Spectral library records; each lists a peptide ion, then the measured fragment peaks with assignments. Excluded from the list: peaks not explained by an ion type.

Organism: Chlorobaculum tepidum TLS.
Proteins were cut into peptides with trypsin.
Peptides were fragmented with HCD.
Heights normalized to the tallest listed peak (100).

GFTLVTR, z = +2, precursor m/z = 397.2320
pic 183.113 / 17 <internal VT-H2O>
pic 185.165 / 5 <internal LV-CO>
pic 187.144 / 39 <internal TL-CO>
pic 197.128 / 20 <internal TL-H2O>
pic 201.123 / 24 <internal VT>
pic 205.097 / 29 <b2>
pic 213.159 / 4 <internal LV>
pic 215.139 / 19 <internal TL>
pic 244.663 / 4 <y4 2+>
pic 259.140 / 24 <y2-NH3>
pic 276.167 / 29 <y2>
pic 288.134 / 10 <b3-H2O>
pic 306.144 / 10 <b3>
pic 314.207 / 5 <internal TLV>
pic 357.224 / 5 <y3-H2O>
pic 358.209 / 9 <y3-NH3>
pic 359.717 / 4 <y6-H2O 2+>
pic 375.235 / 100 <y3>
pic 488.319 / 61 <y4>
pic 571.358 / 5 <y5-H2O>
pic 589.367 / 86 <y5>
P(correct): 0.99

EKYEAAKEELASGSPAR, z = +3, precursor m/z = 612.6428
pic 185.129 / 4 <internal LA>
pic 200.139 / 7 <internal AK>
pic 240.134 / 58 <b2-H2O>
pic 258.145 / 12 <b2>
pic 259.093 / 8 <internal EE>
pic 265.118 / 13 <internal YE-CO>
pic 293.113 / 16 <internal YE>
pic 326.182 / 14 <y3-NH3>
pic 343.209 / 14 <y3>
pic 364.151 / 15 <internal YEA>
pic 400.219 / 5 <internal EAAK>
pic 403.197 / 8 <b3-H2O>
pic 421.208 / 11 <b3>
pic 430.240 / 10 <y4>
pic 435.185 / 5 <internal YEAA>
pic 487.262 / 38 <y5>
pic 532.236 / 4 <b4-H2O>
pic 556.281 / 5 <y6-H2O>
pic 564.292 / 4 <y11-NH3 2+>
pic 574.295 / 100 <y6>
pic 587.788 / 4 <b10-NH3 2+>
pic 603.274 / 4 <b5-H2O>
pic 608.320 / 9 <y12 2+>
pic 621.293 / 4 <b5>
pic 627.320 / 6 <y7-H2O>
pic 643.838 / 10 <y13 2+>
pic 645.331 / 93 <y7>
pic 674.316 / 9 <b6-H2O>
pic 692.325 / 8 <b6>
pic 708.357 / 8 <y14 2+>
pic 758.415 / 34 <y8>
pic 780.883 / 8 <y15-H2O 2+>
pic 789.891 / 26 <y15 2+>
pic 802.404 / 5 <b7-H2O>
pic 887.457 / 27 <y9>
pic 931.447 / 5 <b8-H2O>
pic 998.488 / 5 <y10-H2O>
pic 1016.499 / 37 <y10>
pic 1060.492 / 8 <b9-H2O>
pic 1078.501 / 6 <b9>
pic 1144.594 / 13 <y11>
pic 1173.577 / 5 <b10-H2O>
pic 1215.636 / 5 <y12>
P(correct): 0.99

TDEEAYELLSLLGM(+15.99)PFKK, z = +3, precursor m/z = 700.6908
pic 189.087 / 57 <a2>
pic 199.072 / 15 <b2-H2O>
pic 201.123 / 18 <internal LS>
pic 207.113 / 25 <internal AY-CO>
pic 215.139 / 16 <internal EL-CO>
pic 217.082 / 100 <b2>
pic 235.108 / 23 <internal AY>
pic 243.135 / 13 <internal EL>
pic 245.077 / 22 <internal DE>
pic 259.092 / 18 <internal EE>
pic 275.209 / 16 <y2>
pic 293.113 / 43 <internal YE>
pic 312.118 / 14 <internal EEA-H2O>
pic 328.113 / 22 <b3-H2O>
pic 330.130 / 20 <internal EEA>
pic 346.124 / 22 <b3>
pic 364.151 / 24 <internal EAY>
pic 373.224 / 44 <internal PFK>
pic 374.119 / 20 <internal DEE>
pic 406.197 / 20 <internal YEL>
pic 445.155 / 15 <internal DEEA>
pic 519.329 / 73 <y4>
pic 631.880 / 15 <y11 2+>
pic 659.387 / 44 <y6-CH4SO>
pic 666.368 / 13 <y5>
pic 723.386 / 68 <y6>
pic 772.470 / 30 <y7-CH4SO>
pic 836.469 / 77 <y7>
pic 838.309 / 29 <b7>
pic 868.969 / 16 <y15-H2O 2+>
pic 885.554 / 18 <y8-CH4SO>
pic 942.498 / 16 <y16 2+>
pic 949.556 / 42 <y8>
pic 972.586 / 80 <y9-CH4SO>
pic 1036.586 / 96 <y9>
pic 1085.673 / 39 <y10-CH4SO>
pic 1149.673 / 36 <y10>
pic 1198.760 / 23 <y11-CH4SO>
pic 1262.755 / 22 <y11>
P(correct): 0.99

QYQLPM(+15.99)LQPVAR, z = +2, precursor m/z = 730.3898
pic 183.149 / 7 <internal LP-CO>
pic 197.127 / 2 <internal PV>
pic 211.144 / 3 <internal LP>
pic 245.095 / 5 <internal PM(+15.99)>
pic 246.155 / 6 <y2>
pic 264.134 / 13 <a2>
pic 274.118 / 13 <b2-H2O>
pic 275.102 / 11 <b2-NH3>
pic 292.129 / 12 <b2>
pic 358.180 / 3 <internal LPM(+15.99)>
pic 402.177 / 19 <b3-H2O>
pic 403.161 / 27 <b3-NH3>
pic 420.188 / 21 <b3>
pic 425.250 / 4 <y4-NH3>
pic 442.277 / 20 <y4>
pic 464.258 / 10 <y8 2+>
pic 486.237 / 4 <internal QLPM(+15.99)>
pic 515.260 / 5 <b4-H2O>
pic 570.334 / 6 <y5>
pic 683.418 / 5 <y6>
pic 721.382 / 5 <p-H2O 2+>
pic 766.457 / 5 <y7-CH4SO>
pic 830.451 / 3 <y7>
pic 863.509 / 100 <y8-CH4SO>
pic 927.507 / 53 <y8>
pic 976.592 / 15 <y9-CH4SO>
pic 1040.589 / 9 <y9>
pic 1104.651 / 13 <y10-CH4SO>
pic 1168.648 / 10 <y10>
P(correct): 0.99